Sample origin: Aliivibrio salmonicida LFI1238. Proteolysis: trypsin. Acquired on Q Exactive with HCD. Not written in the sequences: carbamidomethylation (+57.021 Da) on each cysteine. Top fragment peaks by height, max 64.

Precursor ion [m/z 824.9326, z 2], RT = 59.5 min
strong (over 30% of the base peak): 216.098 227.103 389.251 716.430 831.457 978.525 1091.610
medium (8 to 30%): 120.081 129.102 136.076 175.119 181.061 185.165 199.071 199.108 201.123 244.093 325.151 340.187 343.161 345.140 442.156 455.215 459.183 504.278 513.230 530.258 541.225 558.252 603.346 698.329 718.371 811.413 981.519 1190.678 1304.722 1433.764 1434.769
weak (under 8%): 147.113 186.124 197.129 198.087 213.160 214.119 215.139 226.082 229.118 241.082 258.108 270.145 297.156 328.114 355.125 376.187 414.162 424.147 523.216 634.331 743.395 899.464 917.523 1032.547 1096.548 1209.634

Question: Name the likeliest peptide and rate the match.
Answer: SQENVLFDIVDTIR, 99%

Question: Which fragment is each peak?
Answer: 120.081: imm(F), 175.119: y(1), 185.165: int. VL-CO, 186.124: int. NV-CO, 197.129: int. TI-H2O, 198.087: b(2)-H2O, 199.071: b(2)-NH3, 201.123: int. DI-CO, 213.160: int. VL, 214.119: int. NV, 215.139: int. TI, 216.098: b(2), 226.082: int. EN-H2O, 229.118: int. DI, 244.093: int. EN, 258.108: int. QE, 325.151: int. ENV-H2O, 328.114: b(3)-NH3, 343.161: int. ENV, 345.140: b(3), 376.187: int. LFD, 389.251: y(3), 442.156: b(4)-NH3, 459.183: b(4), 504.278: y(4), 530.258: a(5), 541.225: b(5)-NH3, 558.252: b(5), 603.346: y(5), 716.430: y(6), 831.457: y(7), 978.525: y(8), 1091.610: y(9), 1190.678: y(10), 1304.722: y(11), 1433.764: y(12), 1434.769: y(12) 13C